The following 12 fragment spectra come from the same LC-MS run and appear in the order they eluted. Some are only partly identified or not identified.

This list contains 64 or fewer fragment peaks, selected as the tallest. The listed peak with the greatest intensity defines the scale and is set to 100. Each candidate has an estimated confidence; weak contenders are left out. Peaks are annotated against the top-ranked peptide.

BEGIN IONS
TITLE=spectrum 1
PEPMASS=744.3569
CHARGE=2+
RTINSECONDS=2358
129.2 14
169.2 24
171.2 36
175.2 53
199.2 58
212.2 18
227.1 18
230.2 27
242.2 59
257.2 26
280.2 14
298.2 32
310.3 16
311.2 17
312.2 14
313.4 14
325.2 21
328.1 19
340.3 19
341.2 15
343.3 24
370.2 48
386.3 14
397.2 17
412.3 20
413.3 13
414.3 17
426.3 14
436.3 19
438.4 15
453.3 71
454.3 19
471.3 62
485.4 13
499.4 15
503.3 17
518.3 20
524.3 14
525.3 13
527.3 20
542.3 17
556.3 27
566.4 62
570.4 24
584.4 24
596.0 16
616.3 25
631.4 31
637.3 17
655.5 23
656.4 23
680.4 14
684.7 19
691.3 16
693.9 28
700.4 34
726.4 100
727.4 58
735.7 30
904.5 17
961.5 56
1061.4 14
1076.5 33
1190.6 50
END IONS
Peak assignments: 175.2 is y1 +R, 518.3 is y5, 631.4 is y6 +L, 904.5 is y9 +GTD, 961.5 is y10 +G, 1076.5 is y11 +N(deam), 1190.6 is y12 +N, 596.0 is y12++, 693.9 is y14++ +PV, 199.2 is b2 +TP, 298.2 is b3 +V, 412.3 is b4 +N, 527.3 is b5 +N(deam), 584.4 is b6 +G, 280.2 is b3-H2O, 566.4 is b6-H2O, 171.2 is a2, 499.4 is a5, 556.3 is a6, 735.7 is parent-H2O++
Candidates:
1) TPVNN(deam)GGTDLSAGQR (secure)
Calculated mass: 1486.7012 Da
Observed mass: 1486.699 Da

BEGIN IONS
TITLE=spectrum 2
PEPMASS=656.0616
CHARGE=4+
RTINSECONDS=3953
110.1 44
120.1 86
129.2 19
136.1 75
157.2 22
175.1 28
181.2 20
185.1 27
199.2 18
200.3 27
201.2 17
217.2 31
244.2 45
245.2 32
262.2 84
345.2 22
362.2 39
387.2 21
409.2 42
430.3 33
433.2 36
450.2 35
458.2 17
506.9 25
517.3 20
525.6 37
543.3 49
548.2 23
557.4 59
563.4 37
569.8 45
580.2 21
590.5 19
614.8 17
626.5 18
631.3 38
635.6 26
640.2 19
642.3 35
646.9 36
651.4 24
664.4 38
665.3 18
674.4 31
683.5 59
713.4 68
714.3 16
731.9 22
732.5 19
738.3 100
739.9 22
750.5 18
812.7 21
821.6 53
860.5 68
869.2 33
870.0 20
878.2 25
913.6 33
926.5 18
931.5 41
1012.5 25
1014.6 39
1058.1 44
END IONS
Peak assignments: 175.1 is y1 +R, 450.2 is y3 +FQ, 563.4 is y4 +L, 664.4 is y5 +T, 458.2 is y7++ +NH, 1012.5 is y8 +P, 506.9 is y8++, 557.4 is y9++ +T, 614.8 is y10++ +D, 683.5 is y11++ +H, 739.9 is y12++ +L, 821.6 is y13++ +Y, 548.2 is y13+++, 878.2 is y14++ +I, 913.6 is y15++ +A, 1014.6 is y17++ +SD, 1058.1 is y18++ +S, 738.3 is y19+++ +P, 262.2 is b2 +FN, 409.2 is b3 +M(ox), 157.2 is y1-H2O, 812.7 is y13-H2O++, 651.4 is parent-H2O++++, 110.1 is imm H, 120.1 is imm F, 136.1 is imm Y, 665.3 is y5 M+1
Candidates:
1) FNM(ox)PSSDAIYLHDTPNHTLFQR selected as M+1 (secure)
Calculated mass: 2619.2176 Da
Observed mass: 2620.217 Da (M+1 peak)

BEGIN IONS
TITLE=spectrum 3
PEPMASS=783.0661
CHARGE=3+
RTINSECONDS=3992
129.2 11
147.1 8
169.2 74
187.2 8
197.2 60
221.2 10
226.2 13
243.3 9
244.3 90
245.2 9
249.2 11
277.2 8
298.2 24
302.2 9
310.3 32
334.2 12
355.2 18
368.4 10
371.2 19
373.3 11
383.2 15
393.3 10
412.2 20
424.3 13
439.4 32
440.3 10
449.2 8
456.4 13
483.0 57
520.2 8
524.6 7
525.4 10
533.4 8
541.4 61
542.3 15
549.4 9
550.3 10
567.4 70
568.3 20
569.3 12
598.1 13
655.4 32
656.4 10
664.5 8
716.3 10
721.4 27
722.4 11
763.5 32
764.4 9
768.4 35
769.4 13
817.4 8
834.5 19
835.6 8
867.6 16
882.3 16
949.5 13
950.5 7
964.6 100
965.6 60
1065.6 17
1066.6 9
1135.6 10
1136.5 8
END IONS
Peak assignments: 147.1 is y1 +K, 244.3 is y2 +P, 373.3 is y3 +E, 187.2 is y3++, 541.4 is y5 +PA, 655.4 is y6 +N, 768.4 is y7 +I, 867.6 is y8 +V, 964.6 is y9 +P, 483.0 is y9++, 1065.6 is y10 +T, 533.4 is y10++, 197.2 is b2 +PV, 310.3 is b3 +L, 439.4 is b4 +E, 567.4 is b5 +Q, 664.5 is b6 +P, 763.5 is b7 +V, 834.5 is b8 +A, 949.5 is b9 +D, 1135.6 is b11 +GE, 129.2 is y1-H2O, 226.2 is y2-H2O, 355.2 is y3-H2O, 598.1 is y11-H2O++, 549.4 is b5-H2O, 550.3 is b5-NH3, 169.2 is a2, 440.3 is b4 M+1, 542.3 is y5 M+1, 656.4 is y6 M+1, 764.4 is b7 M+1, 769.4 is y7 M+1, 835.6 is b8 M+1, 950.5 is b9 M+1, 965.6 is y9 M+1, 1066.6 is y10 M+1, 1136.5 is b11 M+1
Candidates:
1) PVLEQPVADGEM(ox)TPVINPAEPK (secure)
Calculated mass: 2346.1777 Da
Observed mass: 2346.176 Da

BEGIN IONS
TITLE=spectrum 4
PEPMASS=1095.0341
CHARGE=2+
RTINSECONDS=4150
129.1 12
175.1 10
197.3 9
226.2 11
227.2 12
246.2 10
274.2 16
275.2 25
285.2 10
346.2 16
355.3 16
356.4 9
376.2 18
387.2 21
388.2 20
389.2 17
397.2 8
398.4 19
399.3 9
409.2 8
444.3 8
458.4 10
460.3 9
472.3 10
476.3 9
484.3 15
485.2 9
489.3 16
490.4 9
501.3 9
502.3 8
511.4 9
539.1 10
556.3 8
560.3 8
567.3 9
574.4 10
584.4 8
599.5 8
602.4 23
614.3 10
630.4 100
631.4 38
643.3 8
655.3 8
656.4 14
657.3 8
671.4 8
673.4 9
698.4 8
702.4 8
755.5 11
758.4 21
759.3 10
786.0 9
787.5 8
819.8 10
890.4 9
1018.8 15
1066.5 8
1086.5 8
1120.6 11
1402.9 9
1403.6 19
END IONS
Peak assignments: 630.4 is y5, 758.4 is y7 +GA, 560.3 is y10++ +TEM, 489.3 is b4, 602.4 is b5 +L, 129.1 is y1-H2O, 387.2 is y3-H2O, 197.3 is b2-H2O, 472.3 is b4-NH3, 584.4 is b5-H2O, 698.4 is b6-NH3, 574.4 is a5, 631.4 is y5 M+1, 759.3 is y7 M+1
Candidates:
1) ITNC(cam)LLAPSVTEMGAPQEEK selected as M+1 (uncertain)
2) ITNC(cam)LLAPSVTEMGAPQ(deam)EEK (outside chance)
A deamidated peptide is hard to tell from a heavier isotope of the unmodified one.
Observed mass: 2188.054 Da (M+1 peak)

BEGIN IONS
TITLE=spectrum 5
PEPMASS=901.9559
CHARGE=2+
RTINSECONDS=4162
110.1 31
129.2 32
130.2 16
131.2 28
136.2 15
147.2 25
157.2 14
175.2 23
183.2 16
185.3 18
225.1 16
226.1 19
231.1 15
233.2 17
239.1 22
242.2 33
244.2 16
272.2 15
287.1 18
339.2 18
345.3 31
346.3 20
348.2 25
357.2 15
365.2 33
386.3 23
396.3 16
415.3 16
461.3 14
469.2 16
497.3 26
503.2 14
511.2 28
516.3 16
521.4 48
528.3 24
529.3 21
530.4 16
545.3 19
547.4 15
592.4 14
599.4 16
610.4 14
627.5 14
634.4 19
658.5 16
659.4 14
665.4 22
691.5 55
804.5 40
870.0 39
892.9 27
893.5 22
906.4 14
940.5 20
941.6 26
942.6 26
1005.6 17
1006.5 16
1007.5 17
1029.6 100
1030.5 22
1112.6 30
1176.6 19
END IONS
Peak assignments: 147.2 is y1 +K, 365.2 is y2 +W(diox), 521.4 is y4 +GV, 634.4 is y5 +L, 691.5 is y6 +G, 804.5 is y7 +L, 1029.6 is y9 +PQ, 1176.6 is y10 +M(ox), 242.2 is b2 +LQ, 357.2 is b3 +D, 528.3 is b5 +GN, 627.5 is b6 +V, 1112.6 is b10, 129.2 is y1-H2O, 348.2 is y2-NH3, 503.2 is y4-H2O, 225.1 is b2-NH3, 339.2 is b3-H2O, 396.3 is b4-H2O, 511.2 is b5-NH3, 610.4 is b6-NH3, 386.3 is a4, 599.4 is a6, 892.9 is parent-H2O++, 1030.5 is y9 M+1
Candidates:
1) LQDGNVM(ox)PQLGLGVW(diox)K (probable)
Calculated mass: 1801.9033 Da
Observed mass: 1801.897 Da

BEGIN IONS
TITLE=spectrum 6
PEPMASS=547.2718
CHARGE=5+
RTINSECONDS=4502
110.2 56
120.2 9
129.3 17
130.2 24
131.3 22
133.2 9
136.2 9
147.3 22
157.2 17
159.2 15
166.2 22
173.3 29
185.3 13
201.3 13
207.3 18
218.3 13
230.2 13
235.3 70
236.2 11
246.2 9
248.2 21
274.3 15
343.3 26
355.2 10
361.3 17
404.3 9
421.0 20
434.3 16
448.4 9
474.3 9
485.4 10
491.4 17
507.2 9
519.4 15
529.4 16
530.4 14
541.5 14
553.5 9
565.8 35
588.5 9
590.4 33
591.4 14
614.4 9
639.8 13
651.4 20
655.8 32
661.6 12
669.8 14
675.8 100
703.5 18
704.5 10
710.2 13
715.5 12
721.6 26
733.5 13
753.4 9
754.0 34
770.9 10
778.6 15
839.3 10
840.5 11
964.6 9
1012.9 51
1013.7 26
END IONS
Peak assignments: 147.3 is y1 +K, 218.3 is y2 +A, 404.3 is y3 +W, 491.4 is y4 +S, 590.4 is y5 +V, 703.5 is y6 +I, 840.5 is y7 +H, 421.0 is y7++, 485.4 is y8++ +E, 1012.9 is y17++, 274.3 is b2 +IC(cam), 361.3 is b3 +S, 474.3 is b4 +I, 661.6 is b11++, 129.3 is y1-H2O, 130.2 is y1-NH3, 201.3 is y2-NH3, 343.3 is b3-H2O, 246.2 is a2, 110.2 is imm H, 136.2 is imm Y, 159.2 is imm W, 591.4 is y5 M+1, 704.5 is y6 M+1
Candidates:
1) IC(cam)SIPHPSYHEEQLAEHIVSWAK selected as M+1 (probable)
2) IC(cam)SIPHPSYHEEQ(deam)LAEHIVSWAK (outside chance)
A deamidated peptide is hard to tell from a heavier isotope of the unmodified one.
Calculated mass: 2730.3224 Da
Observed mass: 2731.323 Da (M+1 peak)

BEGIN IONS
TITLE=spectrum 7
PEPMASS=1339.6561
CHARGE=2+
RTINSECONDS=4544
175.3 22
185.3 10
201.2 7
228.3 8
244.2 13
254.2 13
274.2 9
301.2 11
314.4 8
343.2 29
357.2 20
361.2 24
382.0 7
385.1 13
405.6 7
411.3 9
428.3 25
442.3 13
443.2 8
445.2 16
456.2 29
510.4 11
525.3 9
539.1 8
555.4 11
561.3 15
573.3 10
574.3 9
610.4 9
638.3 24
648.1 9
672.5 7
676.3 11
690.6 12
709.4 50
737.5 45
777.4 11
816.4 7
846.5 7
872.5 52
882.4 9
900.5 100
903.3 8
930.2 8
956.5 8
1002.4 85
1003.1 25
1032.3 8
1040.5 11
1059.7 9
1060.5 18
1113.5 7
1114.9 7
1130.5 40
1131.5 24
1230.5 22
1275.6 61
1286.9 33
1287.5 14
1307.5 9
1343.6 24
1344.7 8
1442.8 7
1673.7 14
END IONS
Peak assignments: 244.2 is y2 +PK, 357.2 is y3 +L, 456.2 is y4 +V, 777.4 is y7 +YAS, 1060.5 is y10 +VIA, 1275.6 is y24++, 228.3 is b2 +QV, 343.2 is b3 +D, 442.3 is b4 +V, 555.4 is b5 +L, 525.3 is y5-H2O
Candidates:
1) QVDVLGEWAGDADC(cam)TVIAYASVLPK selected as M+1 (uncertain)
Observed mass: 2677.298 Da (M+1 peak)

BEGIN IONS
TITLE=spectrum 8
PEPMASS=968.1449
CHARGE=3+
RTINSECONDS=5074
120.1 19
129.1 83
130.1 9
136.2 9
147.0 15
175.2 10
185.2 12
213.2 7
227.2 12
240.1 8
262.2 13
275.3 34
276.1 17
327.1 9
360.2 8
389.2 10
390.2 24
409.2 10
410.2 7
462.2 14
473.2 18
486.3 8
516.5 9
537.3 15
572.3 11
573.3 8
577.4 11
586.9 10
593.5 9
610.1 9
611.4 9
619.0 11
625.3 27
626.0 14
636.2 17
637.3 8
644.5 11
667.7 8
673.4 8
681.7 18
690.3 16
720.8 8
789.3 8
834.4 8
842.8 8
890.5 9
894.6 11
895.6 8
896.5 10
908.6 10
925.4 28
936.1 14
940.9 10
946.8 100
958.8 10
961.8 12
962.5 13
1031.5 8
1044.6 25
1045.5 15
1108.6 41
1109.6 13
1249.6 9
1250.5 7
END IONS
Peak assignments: 175.2 is y1 +R, 690.3 is y6, 789.3 is y7 +V, 1044.6 is y9 +RV, 962.5 is y17++, 925.4 is y24+++, 129.1 is b2 +GA, 486.3 is b5 +VEE, 644.5 is b12++, 1249.6 is b23++, 1031.5 is b10-H2O, 834.4 is b15-H2O++, 1045.5 is y9 M+1
Candidates:
1) GAVEEMMMVATHLREGDRVVALTETR selected as M+1 (favoured)
Observed mass: 2901.413 Da (M+1 peak)

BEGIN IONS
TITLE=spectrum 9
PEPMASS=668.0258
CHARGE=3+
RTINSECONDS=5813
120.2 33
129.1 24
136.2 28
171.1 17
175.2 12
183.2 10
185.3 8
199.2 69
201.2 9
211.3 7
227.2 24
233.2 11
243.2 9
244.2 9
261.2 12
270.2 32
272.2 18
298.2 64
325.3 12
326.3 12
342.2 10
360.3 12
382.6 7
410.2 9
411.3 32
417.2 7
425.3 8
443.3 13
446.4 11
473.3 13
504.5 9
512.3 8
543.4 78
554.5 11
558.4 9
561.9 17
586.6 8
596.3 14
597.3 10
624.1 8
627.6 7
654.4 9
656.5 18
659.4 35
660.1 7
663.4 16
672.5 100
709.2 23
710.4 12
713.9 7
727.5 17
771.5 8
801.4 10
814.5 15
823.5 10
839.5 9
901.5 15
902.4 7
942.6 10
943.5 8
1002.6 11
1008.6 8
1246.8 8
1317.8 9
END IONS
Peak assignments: 175.2 is y1 +R, 446.4 is y4 +GIT, 543.4 is y5 +P, 272.2 is y5++, 656.5 is y6 +L, 727.5 is y7 +A, 814.5 is y8 +S, 901.5 is y9 +S, 1002.6 is y10 +T, 1246.8 is y12 +PF, 624.1 is y12++, 672.5 is y13++ +P, 199.2 is b2 +(+26)-DG, 298.2 is b3 +V, 411.3 is b4 +L, 558.4 is b5 +F, 659.4 is b6 +T, 663.4 is y13-H2O++, 713.9 is y14-H2O++, 171.1 is a2, 270.2 is a3, 120.2 is imm F, 902.4 is y9 M+1
Candidates:
1) (+26)-DGVLFTPPFTSSALPGITR (probable)
Calculated mass: 2001.0571 Da
Observed mass: 2001.056 Da

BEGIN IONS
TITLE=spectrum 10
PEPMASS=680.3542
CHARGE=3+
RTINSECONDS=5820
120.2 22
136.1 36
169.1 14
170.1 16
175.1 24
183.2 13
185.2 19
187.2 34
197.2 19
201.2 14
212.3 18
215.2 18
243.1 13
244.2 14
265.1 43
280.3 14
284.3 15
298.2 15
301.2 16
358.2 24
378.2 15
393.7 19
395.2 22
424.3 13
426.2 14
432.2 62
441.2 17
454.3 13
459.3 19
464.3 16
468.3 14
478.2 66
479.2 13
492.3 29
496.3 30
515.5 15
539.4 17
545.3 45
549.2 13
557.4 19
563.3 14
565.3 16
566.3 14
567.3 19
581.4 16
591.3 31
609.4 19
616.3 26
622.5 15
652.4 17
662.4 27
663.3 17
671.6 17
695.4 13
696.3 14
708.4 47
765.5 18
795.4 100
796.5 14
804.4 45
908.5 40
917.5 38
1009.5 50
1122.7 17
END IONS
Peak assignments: 175.1 is y1 +R, 432.2 is y4 +GAE, 545.3 is y5 +L, 708.4 is y6 +Y, 795.4 is y7 +S, 908.5 is y8 +L, 1009.5 is y9 +T, 1122.7 is y10 +L, 265.1 is b2 +TM(diox), 378.2 is b3 +L, 492.3 is b4 +N, 804.4 is b8, 917.5 is b9 +L, 459.3 is b9++, 358.2 is y3-NH3, 765.5 is y15-H2O++, 557.4 is b11-H2O++, 464.3 is a4, 136.1 is imm Y, 796.5 is y7 M+1
Candidates:
1) TM(diox)LNPGSALLTLSYLGAER (probable)
Calculated mass: 2038.0405 Da
Observed mass: 2038.041 Da

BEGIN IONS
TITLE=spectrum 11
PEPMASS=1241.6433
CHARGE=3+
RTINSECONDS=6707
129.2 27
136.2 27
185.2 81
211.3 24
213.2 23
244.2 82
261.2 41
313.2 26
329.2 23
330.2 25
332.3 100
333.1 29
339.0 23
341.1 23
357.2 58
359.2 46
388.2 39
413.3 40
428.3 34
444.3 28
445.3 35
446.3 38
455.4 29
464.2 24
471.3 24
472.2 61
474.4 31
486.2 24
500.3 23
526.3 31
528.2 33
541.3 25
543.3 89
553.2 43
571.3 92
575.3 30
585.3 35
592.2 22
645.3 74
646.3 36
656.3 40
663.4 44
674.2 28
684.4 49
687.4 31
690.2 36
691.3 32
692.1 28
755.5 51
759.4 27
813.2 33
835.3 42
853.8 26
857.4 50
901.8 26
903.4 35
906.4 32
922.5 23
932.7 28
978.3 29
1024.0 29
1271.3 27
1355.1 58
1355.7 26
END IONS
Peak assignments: 388.2 is y3 +QIK, 244.2 is y4++ +V, 645.3 is y6 +GT, 759.4 is y7 +N, 1024.0 is y18++, 1355.1 is y24++, 213.2 is b2 +LV, 500.3 is b5 +DN(deam)G, 571.3 is b6 +A, 684.4 is b7 +I, 755.5 is b8 +A, 129.2 is y1-H2O, 553.2 is b6-H2O, 185.2 is a2, 903.4 is b25+++ or y24+++, 646.3 is y6 M+1
Candidates:
1) LVDN(deam)GAIAFIPAPFLHAVRDELVC(cam)SQENGTVQIK (favoured)
Observed mass: 3721.908 Da

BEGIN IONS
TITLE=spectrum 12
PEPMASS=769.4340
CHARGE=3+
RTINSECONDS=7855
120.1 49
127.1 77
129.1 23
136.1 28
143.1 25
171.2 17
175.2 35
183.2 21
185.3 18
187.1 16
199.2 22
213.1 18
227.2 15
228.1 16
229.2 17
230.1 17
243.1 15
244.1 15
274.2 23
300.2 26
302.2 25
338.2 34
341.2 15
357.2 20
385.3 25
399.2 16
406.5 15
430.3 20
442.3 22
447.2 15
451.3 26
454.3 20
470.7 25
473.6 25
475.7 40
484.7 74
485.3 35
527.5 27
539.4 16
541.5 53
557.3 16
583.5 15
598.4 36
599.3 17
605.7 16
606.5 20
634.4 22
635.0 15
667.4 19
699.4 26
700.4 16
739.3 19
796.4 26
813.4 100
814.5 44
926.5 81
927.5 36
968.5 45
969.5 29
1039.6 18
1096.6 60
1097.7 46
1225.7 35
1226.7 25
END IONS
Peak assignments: 175.2 is y1 +R, 338.2 is y2 +Y, 451.3 is y3 +L, 598.4 is y4 +F, 699.4 is y5 +T, 813.4 is y6 +N, 926.5 is y7 +L, 1039.6 is y8 +L, 1096.6 is y9 +G, 1225.7 is y10 +E, 430.3 is b3 +PFK(cam), 968.5 is b9, 484.7 is b9++, 541.5 is b10++ +I, 605.7 is b11++ +E, 634.4 is b12++ +G, 796.4 is y6-NH3, 227.2 is b2-H2O, 120.1 is imm F, 136.1 is imm Y, 599.3 is y4 M+1, 814.5 is y6 M+1, 927.5 is y7 M+1, 969.5 is b9 M+1, 1097.7 is y9 M+1, 1226.7 is y10 M+1
Candidates:
1) PFK(cam)PLVTAGIEGLLNTFLYR (uncertain)
2) (cam)-PFKPLVTAGIEGLLNTFLYR (outside chance)
Positional isomers that this scan does not fully resolve.
Observed mass: 2305.280 Da

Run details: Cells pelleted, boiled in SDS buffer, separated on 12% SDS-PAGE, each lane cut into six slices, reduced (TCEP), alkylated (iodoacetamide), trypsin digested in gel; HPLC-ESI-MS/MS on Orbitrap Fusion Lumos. Sample conditions: organism: Salmonella enterica serovar Typhimurium; material: cells; medium: M9CA medium with glucose. Enzyme used for proteolysis: trypsin. Acquisition instrument: Orbitrap Fusion Lumos. Fragments were measured at unit resolution, so match them within 0.5 m/z.